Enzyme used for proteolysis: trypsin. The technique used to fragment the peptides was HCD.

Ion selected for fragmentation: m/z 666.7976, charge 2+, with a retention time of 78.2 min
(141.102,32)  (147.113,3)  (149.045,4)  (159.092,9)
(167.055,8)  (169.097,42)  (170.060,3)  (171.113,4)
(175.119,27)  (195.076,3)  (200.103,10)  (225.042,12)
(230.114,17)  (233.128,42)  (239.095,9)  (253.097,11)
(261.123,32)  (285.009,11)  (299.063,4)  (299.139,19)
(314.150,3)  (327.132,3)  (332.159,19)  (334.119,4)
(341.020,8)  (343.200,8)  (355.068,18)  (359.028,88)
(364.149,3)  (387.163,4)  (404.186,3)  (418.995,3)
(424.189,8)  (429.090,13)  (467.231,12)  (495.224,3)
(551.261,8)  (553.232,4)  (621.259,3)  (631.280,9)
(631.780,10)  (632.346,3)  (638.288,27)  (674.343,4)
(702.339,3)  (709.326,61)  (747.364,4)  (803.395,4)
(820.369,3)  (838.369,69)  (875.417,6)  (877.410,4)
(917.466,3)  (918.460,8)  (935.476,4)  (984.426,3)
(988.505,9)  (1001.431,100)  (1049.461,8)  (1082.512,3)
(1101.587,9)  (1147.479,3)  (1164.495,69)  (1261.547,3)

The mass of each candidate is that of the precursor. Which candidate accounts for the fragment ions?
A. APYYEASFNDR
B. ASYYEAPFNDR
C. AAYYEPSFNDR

APYYEASFNDR, choice A. b and y ion matches: 13 for A, 5 for B and 6 for C.

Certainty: near certain, 99%
Annotated peaks:
- a2, 141.102
- b2, 169.097
- y1, 175.119
- int. PY-CO, 233.128
- int. PY, 261.123
- int. YY-CO, 299.139
- b3-H2O, 314.150
- int. YY, 327.132
- b3, 332.159
- int. YEA, 364.149
- y3-NH3, 387.163
- y3, 404.186
- int. PYY, 424.189
- a4, 467.231
- b4, 495.224
- y4, 551.261
- int. PYYE, 553.232
- y5-NH3, 621.259
- y10++, 631.280
- y10++ M+1, 631.780
- y5, 638.288
- y6, 709.326
- y7, 838.369
- y8, 1001.431
- y9-NH3, 1147.479
- y9, 1164.495
- y10, 1261.547